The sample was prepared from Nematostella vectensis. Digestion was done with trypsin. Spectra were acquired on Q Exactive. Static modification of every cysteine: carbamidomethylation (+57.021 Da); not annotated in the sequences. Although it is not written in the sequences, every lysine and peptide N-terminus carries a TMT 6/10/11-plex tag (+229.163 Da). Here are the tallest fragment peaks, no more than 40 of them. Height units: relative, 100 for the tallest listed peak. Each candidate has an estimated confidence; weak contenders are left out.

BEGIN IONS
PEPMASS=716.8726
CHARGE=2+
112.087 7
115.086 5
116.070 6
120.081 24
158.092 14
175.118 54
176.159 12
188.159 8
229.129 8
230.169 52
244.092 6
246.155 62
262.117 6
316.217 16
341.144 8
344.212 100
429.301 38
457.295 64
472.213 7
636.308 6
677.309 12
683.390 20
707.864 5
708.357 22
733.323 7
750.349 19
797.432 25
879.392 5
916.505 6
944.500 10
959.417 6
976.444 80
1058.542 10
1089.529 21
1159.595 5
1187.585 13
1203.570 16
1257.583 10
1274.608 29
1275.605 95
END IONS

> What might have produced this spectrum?
NLPENFNEAR
Confidence in the match: very high

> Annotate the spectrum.
112.087 imm R-NH3; 120.081 imm F; 158.092 y1-NH3; 175.118 y1; 229.129 y2-NH3; 230.169 whole tag; 244.092 internal-EN; 246.155 y2; 262.117 internal-NF; 316.217 a1; 341.144 internal-PEN; 344.212 b1; 429.301 a2; 457.295 b2; 472.213 y4-NH3; 636.308 y5; 683.390 b4; 707.864 p-H2O++; 708.357 p-NH3++; 733.323 y6-NH3; 750.349 y6; 797.432 b5; 879.392 y7; 916.505 a6; 944.500 b6; 959.417 y8-NH3; 976.444 y8; 1058.542 b7; 1089.529 y9; 1159.595 a8; 1187.585 b8

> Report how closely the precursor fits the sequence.
The error is -0.2 ppm, given a calculated m/z of 716.8727.

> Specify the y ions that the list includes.
y1, y2, y5, y6, y7, y8 and y9.

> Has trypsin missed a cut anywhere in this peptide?
None present.

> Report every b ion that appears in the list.
b1, b2, b4, b5, b6, b7 and b8.